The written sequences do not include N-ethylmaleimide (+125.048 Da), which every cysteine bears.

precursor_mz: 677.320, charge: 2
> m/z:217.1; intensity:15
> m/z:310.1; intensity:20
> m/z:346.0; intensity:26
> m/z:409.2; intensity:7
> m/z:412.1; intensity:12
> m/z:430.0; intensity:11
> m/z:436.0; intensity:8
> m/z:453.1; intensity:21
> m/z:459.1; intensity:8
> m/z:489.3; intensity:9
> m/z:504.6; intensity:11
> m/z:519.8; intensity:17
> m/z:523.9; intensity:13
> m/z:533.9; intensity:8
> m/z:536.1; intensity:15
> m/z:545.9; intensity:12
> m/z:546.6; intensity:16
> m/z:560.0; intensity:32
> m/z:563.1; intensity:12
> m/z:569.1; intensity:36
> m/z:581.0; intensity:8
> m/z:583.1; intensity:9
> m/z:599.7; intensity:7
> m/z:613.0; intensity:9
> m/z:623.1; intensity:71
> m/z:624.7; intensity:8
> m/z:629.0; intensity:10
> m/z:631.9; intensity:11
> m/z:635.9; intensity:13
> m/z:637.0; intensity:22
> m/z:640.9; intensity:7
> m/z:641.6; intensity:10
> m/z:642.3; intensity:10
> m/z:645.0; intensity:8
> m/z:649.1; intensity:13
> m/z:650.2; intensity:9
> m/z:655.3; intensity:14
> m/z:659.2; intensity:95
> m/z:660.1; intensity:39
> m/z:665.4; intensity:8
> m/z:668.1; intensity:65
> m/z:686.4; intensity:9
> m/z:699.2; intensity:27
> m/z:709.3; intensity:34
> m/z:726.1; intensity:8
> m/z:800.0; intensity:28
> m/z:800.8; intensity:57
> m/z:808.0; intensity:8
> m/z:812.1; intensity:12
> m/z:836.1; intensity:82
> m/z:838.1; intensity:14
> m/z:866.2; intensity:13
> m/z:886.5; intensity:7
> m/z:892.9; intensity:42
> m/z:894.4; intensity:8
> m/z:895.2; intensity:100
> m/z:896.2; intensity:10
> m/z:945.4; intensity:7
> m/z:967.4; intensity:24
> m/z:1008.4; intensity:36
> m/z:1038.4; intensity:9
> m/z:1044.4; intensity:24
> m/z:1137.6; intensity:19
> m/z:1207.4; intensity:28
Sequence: SEELGEYHVYK - 0.99
Chemical formula: C61H88N14O21 | Bond coverage: 8 of 10 | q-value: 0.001 | Protein's organism: Mus musculus | Observed mass: 1352.625 Da | Termini: one end was not made by the enzyme | Residues the ladder does not order: S1-E2, Y7-H8
Ion assignments:
> m/z:217.1; intensity:15; label:b2
> m/z:310.1; intensity:20; label:y2
> m/z:346.0; intensity:26; label:b3
> m/z:409.2; intensity:7; label:y3
> m/z:412.1; intensity:12; label:?
> m/z:430.0; intensity:11; label:?
> m/z:436.0; intensity:8; label:?
> m/z:453.1; intensity:21; label:?
> m/z:459.1; intensity:8; label:b4
> m/z:489.3; intensity:9; label:?
> m/z:504.6; intensity:11; label:?
> m/z:519.8; intensity:17; label:?
> m/z:523.9; intensity:13; label:?
> m/z:533.9; intensity:8; label:?
> m/z:536.1; intensity:15; label:?
> m/z:545.9; intensity:12; label:?
> m/z:546.6; intensity:16; label:?
> m/z:560.0; intensity:32; label:?
> m/z:563.1; intensity:12; label:?
> m/z:569.1; intensity:36; label:y9²⁺
> m/z:581.0; intensity:8; label:?
> m/z:583.1; intensity:9; label:?
> m/z:599.7; intensity:7; label:?
> m/z:613.0; intensity:9; label:?
> m/z:623.1; intensity:71; label:?
> m/z:624.7; intensity:8; label:?
> m/z:629.0; intensity:10; label:?
> m/z:631.9; intensity:11; label:?
> m/z:635.9; intensity:13; label:?
> m/z:637.0; intensity:22; label:?
> m/z:640.9; intensity:7; label:?
> m/z:641.6; intensity:10; label:?
> m/z:642.3; intensity:10; label:?
> m/z:645.0; intensity:8; label:b6
> m/z:649.1; intensity:13; label:?
> m/z:650.2; intensity:9; label:?
> m/z:655.3; intensity:14; label:?
> m/z:659.2; intensity:95; label:?
> m/z:660.1; intensity:39; label:?
> m/z:665.4; intensity:8; label:?
> m/z:668.1; intensity:65; label:precursor-H2O²⁺
> m/z:686.4; intensity:9; label:?
> m/z:699.2; intensity:27; label:?
> m/z:709.3; intensity:34; label:y5
> m/z:726.1; intensity:8; label:?
> m/z:800.0; intensity:28; label:?
> m/z:800.8; intensity:57; label:?
> m/z:808.0; intensity:8; label:?
> m/z:812.1; intensity:12; label:?
> m/z:836.1; intensity:82; label:?
> m/z:838.1; intensity:14; label:y6
> m/z:866.2; intensity:13; label:?
> m/z:886.5; intensity:7; label:?
> m/z:892.9; intensity:42; label:?
> m/z:894.4; intensity:8; label:?
> m/z:895.2; intensity:100; label:y7
> m/z:896.2; intensity:10; label:y7 M+1
> m/z:945.4; intensity:7; label:b8
> m/z:967.4; intensity:24; label:?
> m/z:1008.4; intensity:36; label:y8
> m/z:1038.4; intensity:9; label:?
> m/z:1044.4; intensity:24; label:b9
> m/z:1137.6; intensity:19; label:y9
> m/z:1207.4; intensity:28; label:b10

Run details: Protein digestion was performed with trypsin. Fragmentation was carried out by CID, with Orbitrap Fusion Lumos as the instrument. MS2 resolution: low (0.5 m/z tolerance).